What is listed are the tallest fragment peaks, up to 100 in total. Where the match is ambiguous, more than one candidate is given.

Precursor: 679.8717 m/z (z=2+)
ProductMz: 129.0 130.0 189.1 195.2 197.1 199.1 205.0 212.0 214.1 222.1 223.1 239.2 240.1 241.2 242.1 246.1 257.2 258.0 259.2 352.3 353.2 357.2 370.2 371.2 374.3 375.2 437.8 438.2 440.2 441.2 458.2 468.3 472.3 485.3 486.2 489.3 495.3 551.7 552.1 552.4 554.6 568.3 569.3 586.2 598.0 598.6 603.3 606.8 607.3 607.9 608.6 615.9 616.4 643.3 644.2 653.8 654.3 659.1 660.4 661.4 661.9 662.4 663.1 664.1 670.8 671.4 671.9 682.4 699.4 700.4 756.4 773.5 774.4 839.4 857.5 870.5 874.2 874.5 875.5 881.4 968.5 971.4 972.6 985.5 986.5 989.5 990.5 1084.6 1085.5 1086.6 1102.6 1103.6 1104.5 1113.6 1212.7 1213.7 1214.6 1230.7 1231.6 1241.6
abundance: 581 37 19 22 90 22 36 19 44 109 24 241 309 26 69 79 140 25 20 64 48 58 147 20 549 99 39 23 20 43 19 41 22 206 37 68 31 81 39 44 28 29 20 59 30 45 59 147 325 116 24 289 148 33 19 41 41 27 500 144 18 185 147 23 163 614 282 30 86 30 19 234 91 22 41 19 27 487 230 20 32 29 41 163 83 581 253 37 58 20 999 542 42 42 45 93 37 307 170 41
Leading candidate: KQLDTLGNDKGR[+14.0157] (90%)
Modifications: methylation on R12 | Calculated monoisotopic mass: 1357.7314 Da | Protein's organism: Homo sapiens | Observed mass: 1357.729 Da | Order taken from the database: none
Interpreted peaks: y1 (189.1), b2-H2O (239.2), b2-NH3 (240.1), y2 (246.1), b2 (257.2), b3-H2O (352.3), b3 (370.2), b3 isotope (371.2), y3 (374.3), y3 isotope (375.2), y8 2+ (437.8), b4-NH3 (468.3), y4-NH3 (472.3), b4 (485.3), b4 isotope (486.2), y4 (489.3), y9 2+ (495.3), y10 2+ (551.7), b5-H2O (568.3), y5 (603.3), y11-H2O 2+ (606.8), y11 2+ (615.9), y6-NH3 (643.3), y6 (660.4), y6 isotope (661.4), parent-H2O 2+ (670.8), b6-NH3 (682.4), b6 (699.4), b6 isotope (700.4), y7 (773.5), y7 isotope (774.4), y8-NH3 (857.5), b8 (870.5), y8 (874.5), y8 isotope (875.5), b9-NH3 (968.5), y9-H2O (971.4), y9-NH3 (972.6), b9 (985.5), b9 isotope (986.5), y9 (989.5), y9 isotope (990.5), y10-H2O (1084.6), y10 (1102.6), y10 isotope (1103.6), b10 (1113.6), y11-H2O (1212.7), y11-NH3 (1213.7), y11-NH3 isotope (1214.6), y11 (1230.7), y11 isotope (1231.6)

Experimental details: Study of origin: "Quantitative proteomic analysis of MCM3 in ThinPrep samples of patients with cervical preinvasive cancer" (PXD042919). The material is from Homo sapiens. Recorded for this sample: material: cervical cytology cells (ThinPrep liquid-based sample); method: Orbitrap Fusion, DDA. Proteins were digested with trypsin. Low-resolution MS/MS; allow 0.5 m/z on fragment masses.